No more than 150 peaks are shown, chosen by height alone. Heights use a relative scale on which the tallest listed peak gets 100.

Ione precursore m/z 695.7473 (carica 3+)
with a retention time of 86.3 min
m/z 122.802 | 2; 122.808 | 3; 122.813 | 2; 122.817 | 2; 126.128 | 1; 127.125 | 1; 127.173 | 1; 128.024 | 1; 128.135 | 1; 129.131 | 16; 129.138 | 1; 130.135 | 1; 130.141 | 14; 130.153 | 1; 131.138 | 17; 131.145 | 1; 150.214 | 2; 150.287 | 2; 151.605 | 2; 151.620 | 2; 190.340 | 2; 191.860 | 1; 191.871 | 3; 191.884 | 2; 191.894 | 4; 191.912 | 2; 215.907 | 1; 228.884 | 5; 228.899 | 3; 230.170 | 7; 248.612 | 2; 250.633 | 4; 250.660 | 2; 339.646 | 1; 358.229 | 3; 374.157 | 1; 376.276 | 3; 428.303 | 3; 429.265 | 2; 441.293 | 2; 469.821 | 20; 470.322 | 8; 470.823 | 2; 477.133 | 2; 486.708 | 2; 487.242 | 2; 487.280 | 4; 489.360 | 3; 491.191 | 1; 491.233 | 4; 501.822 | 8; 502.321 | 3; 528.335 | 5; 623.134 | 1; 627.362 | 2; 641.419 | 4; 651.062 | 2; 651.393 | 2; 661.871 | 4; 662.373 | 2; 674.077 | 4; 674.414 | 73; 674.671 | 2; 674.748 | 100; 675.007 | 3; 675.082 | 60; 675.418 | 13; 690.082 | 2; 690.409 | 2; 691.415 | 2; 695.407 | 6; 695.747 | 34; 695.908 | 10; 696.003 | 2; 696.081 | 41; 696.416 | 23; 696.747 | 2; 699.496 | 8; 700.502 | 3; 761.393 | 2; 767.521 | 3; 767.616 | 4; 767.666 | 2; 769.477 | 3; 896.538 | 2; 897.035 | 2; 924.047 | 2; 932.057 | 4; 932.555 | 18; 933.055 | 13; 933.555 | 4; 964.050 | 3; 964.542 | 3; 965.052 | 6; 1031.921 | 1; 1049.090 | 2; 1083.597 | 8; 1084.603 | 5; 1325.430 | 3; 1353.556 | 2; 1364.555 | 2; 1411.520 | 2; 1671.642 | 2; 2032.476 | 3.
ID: [+229.1629]-GAAVIQQADM[+15.9949]RPLLK[+229.1629]
Confidence: 90%
Modifications: a TMT 6/10/11-plex tag on the N-terminus, oxidation on M10 and a TMT 6/10/11-plex tag on K15
Molecular formula: C86[13C]8H163N23[15N]2O25S
Calculated mass: 2084.2182 Da
Taxon: Lacticaseibacillus rhamnosus
Precursor neutral mass: 2084.220 Da
Residues whose order the peaks leave open: G1-A2, Q7-D9, P12-L13
Assignments:
126.128 tag reporter
127.125 tag reporter
128.135 tag reporter
129.131 tag reporter
129.138 tag reporter
130.135 tag reporter
130.141 tag reporter
131.138 tag reporter
131.145 tag reporter
230.170 whole tag
358.229 b2
376.276 y1
428.303 y5^2+
429.265 b3
469.821 y6-64^2+
470.322 y6-64^2+ isotope
470.823 y6-64^2+ 2nd isotope
489.360 y2
501.822 y6^2+
502.321 y6^2+ isotope
528.335 b4
641.419 b5
674.414 prec-64^3+
674.748 prec-64^3+ isotope
675.082 prec-64^3+ 2nd isotope
675.418 prec-64^3+ 3rd isotope
695.747 prec^3+
696.081 prec^3+ isotope
696.416 prec^3+ 2nd isotope
696.747 prec^3+ 3rd isotope
699.496 y4
700.502 y4 isotope
769.477 b6
1083.597 b9
1084.603 b9 isotope

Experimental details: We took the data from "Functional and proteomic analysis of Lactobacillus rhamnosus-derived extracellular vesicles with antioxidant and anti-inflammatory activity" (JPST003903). Sample origin: Lacticaseibacillus rhamnosus. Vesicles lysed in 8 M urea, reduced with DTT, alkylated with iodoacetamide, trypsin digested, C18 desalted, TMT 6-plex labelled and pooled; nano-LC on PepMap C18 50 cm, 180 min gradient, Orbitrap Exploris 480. The sample: strain: BS-Pro-8 (KCTC 15876BP); material: bacterial vesicles (extracellular vesicles and cell-derived vesicles, pooled); method: TMT 6-plex, nano-LC C18, Orbitrap Exploris 480; tmt channels: extracellular vesicles and cell-derived vesicles. Cleavage enzyme: trypsin. Fragmentation: HCD.